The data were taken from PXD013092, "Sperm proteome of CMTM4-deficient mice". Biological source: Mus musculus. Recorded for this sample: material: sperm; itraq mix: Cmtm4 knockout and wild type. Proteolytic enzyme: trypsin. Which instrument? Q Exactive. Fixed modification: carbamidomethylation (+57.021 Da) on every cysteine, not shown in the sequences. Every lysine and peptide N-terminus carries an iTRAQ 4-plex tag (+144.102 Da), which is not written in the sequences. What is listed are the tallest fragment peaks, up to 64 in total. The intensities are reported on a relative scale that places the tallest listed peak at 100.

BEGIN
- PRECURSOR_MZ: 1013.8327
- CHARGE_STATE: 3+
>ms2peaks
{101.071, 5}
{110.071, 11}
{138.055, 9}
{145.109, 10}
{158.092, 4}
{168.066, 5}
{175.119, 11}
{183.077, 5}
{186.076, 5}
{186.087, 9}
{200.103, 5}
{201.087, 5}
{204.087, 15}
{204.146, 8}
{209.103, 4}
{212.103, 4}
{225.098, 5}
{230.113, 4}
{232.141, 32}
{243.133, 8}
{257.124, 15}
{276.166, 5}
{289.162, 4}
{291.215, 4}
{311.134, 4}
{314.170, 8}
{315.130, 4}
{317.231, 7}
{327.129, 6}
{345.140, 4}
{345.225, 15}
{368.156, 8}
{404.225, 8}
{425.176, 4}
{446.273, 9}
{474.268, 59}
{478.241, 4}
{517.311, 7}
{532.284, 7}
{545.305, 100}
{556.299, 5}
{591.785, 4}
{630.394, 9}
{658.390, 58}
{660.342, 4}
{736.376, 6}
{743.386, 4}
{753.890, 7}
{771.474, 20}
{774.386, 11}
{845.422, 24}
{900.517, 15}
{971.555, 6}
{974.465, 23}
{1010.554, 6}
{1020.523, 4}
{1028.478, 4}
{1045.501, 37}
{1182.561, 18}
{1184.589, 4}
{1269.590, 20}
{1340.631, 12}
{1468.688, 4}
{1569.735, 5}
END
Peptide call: SIEALLEAGQAQDTQASHAEANQQQTR, 99%
PTMs: only the fixed ones | Elemental formula: C121[13C]3H203N40[15N]O48 | Precursor mass error: -0.4 ppm | Share of listed intensity explained: 88% | Cleavages seen: 22 of 26 | Neutral mass: 3038.476 Da
Peak labels: 101.071 imm. Q, 110.071 imm. H, 145.109 cleaved tag, 158.092 y1-NH3, 175.119 y1, 183.077 int. EA-H2O, 186.087 int. GQ, 200.103 int. QA, 201.087 int. EA, 204.146 a1, 209.103 int. HA, 212.103 int. TQ-H2O, 225.098 int. SH, 230.113 int. TQ, 232.141 b1, 243.133 int. IE, 257.124 int. QQ, 276.166 y2, 314.170 int. IEA, 315.130 int. AQD, 317.231 a2, 327.129 int. QDT-H2O, 345.140 int. QDT, 345.225 b2, 404.225 y3, 425.176 int. SHAE, 446.273 a3, 474.268 b3, 517.311 a4, 532.284 y4, 545.305 b4, 591.785 y10^2, 630.394 a5, 658.390 b5, 660.342 y5, 771.474 b6, 774.386 y6, 845.422 y7, 900.517 b7, 971.555 b8, 974.465 y8, 1028.478 y9-NH3, 1045.501 y9, 1182.561 y10, 1269.590 y11, 1340.631 y12, 1468.688 y13, 1569.735 y14